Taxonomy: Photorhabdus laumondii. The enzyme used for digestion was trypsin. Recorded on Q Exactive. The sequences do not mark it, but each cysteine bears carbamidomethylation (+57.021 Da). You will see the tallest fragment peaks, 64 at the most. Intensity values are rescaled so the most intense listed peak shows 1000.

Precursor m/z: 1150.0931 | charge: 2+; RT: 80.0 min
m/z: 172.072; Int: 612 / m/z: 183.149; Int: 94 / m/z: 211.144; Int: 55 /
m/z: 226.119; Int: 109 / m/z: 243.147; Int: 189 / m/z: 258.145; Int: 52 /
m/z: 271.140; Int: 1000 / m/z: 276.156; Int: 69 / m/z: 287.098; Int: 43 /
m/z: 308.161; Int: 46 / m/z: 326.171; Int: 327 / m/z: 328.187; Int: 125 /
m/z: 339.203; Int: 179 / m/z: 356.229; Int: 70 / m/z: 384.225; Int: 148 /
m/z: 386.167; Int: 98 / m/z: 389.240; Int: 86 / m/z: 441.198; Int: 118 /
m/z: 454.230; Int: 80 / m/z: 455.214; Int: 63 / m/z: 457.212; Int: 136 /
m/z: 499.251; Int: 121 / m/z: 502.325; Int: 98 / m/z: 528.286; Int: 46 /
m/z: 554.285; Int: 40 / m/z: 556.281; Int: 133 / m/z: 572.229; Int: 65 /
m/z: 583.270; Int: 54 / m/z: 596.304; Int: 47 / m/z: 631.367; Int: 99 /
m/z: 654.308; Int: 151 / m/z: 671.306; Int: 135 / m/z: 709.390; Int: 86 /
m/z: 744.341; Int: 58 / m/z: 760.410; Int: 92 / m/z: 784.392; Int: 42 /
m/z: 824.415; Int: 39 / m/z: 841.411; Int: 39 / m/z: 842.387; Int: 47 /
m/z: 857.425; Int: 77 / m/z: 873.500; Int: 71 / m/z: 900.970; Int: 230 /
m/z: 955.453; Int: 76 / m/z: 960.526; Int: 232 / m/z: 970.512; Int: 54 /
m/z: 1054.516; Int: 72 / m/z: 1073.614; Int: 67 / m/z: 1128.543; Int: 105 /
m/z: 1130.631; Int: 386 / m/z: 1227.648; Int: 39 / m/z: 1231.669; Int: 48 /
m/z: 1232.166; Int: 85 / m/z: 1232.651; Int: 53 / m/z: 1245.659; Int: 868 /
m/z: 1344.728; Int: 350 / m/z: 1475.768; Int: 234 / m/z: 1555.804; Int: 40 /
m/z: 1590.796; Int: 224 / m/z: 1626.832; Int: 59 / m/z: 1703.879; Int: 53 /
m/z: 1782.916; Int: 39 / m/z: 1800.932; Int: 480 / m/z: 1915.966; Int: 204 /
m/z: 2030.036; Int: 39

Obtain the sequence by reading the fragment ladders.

For the precursor at m/z 1150.0931 in charge state 2+, the neutral mass is 2298.172 Da.

y series, read from the C-terminus, starting from water plus a proton (19.018):
y2 276.156: +257.138 = a gap, perhaps E + K, or R + T
y3 389.240: +113.084 = L/I
y4 502.325: +113.085 = L/I
y5 631.367: +129.042 = E
y6 760.410: +129.043 = E
y7 873.500: +113.090 = L/I
y8 960.526: +87.026 = S
y9 1073.614: +113.088 = L/I
y10 1130.631: +57.017 = G
y11 1245.659: +115.028 = D
y12 1344.728: +99.069 = V
y13 1475.768: +131.040 = M
y14 1590.796: +115.028 = D
y15 1703.879: +113.083 = L/I
y16 1800.932: +97.053 = P
y17 1915.966: +115.034 = D
End of the y ladder to MH+: 383.21 = a gap, not read here

b ions in order from the N-terminus, measured from a proton (1.007):
b2 172.072: +171.065 = a gap, perhaps G + N
b3 271.140: +99.068 = V
b4 384.225: +113.085 = L/I
b5 499.251: +115.026 = D
b6 596.304: +97.053 = P
b7 709.390: +113.086 = L/I
b8 824.415: +115.025 = D
b9 955.453: +131.038 = M
b10 1054.516: +99.063 = V

Partial sequence: (171.065 Da)VLDPLDMVDGLSLEELL(257.138 Da). Each L may be isoleucine.

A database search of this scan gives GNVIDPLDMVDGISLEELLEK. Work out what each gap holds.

171.065 Da is GN, whose residues add up to 171.064.
257.138 Da is EK, whose residues add up to 257.138.
Total: 2298.166 Da calculated, 2298.172 Da from the precursor.

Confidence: 0.99
Peak identities: 271.140 = b3; 1245.659 = y11; 172.072 = b2; 1800.932 = y16; 1130.631 = y10; 1344.728 = y12; 326.171 = IDP internal; 1475.768 = y13; 960.526 = y8; 900.970 = y16++; 1590.796 = y14; 1915.966 = y17; 243.147 = a3; 384.225 = b4; 457.212 = PLDM internal; 671.306 = PLDMVD internal; 556.281 = PLDMV internal; 328.187 = VID internal; 499.251 = b5; 441.198 = DPLD internal; 631.367 = y5; 502.325 = y4; 183.149 = PL-CO internal; 760.410 = y6; 389.240 = y3; 709.390 = b7; 955.453 = b9; 1054.516 = b10; 873.500 = y7; 356.229 = a4; 276.156 = y2; 1073.614 = y9; 211.144 = PL internal; 1703.879 = y15; 258.145 = y2-H2O; 596.304 = b6; 1227.648 = y11-H2O; 1782.916 = y16-H2O; 824.415 = b8